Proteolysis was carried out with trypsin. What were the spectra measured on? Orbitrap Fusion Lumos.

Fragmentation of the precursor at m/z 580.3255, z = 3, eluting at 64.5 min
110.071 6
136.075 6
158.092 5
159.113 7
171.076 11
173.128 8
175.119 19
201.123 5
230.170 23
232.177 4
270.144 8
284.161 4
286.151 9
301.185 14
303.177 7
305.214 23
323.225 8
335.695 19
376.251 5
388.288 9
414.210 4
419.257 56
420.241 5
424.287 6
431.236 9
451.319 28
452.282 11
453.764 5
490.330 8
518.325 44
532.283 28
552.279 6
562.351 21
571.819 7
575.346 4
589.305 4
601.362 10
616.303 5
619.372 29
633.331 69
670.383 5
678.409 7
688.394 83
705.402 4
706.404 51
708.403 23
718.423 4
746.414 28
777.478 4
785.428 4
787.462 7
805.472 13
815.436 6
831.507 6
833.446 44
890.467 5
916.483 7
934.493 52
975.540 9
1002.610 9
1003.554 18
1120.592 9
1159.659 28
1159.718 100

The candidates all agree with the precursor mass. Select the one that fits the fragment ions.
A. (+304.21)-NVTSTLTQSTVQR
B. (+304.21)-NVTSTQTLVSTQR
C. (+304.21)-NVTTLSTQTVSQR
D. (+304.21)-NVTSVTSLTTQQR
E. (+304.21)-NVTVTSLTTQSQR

Select D ((+304.21)-NVTSVTSLTTQQR).

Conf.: confident
Fragment annotation: y1-NH3 158.092, VT-CO internal 173.128, y1 175.119, VT internal 201.123, y2-NH3 286.151, y2 303.177, cleaved tag 305.214, y3-NH3 414.210, b1 419.257, y3 431.236, a2 490.330, b2 518.325, y4 532.283, b3-H2O 601.362, y5-NH3 616.303, b3 619.372, y5 633.331, a4 678.409, b4-H2O 688.394, b4 706.404, y6 746.414, a5 777.478, b5-H2O 787.462, b5 805.472, y7-H2O 815.436, y7 833.446, y8-H2O 916.483, y8 934.493, b7-H2O 975.540, y10 1120.592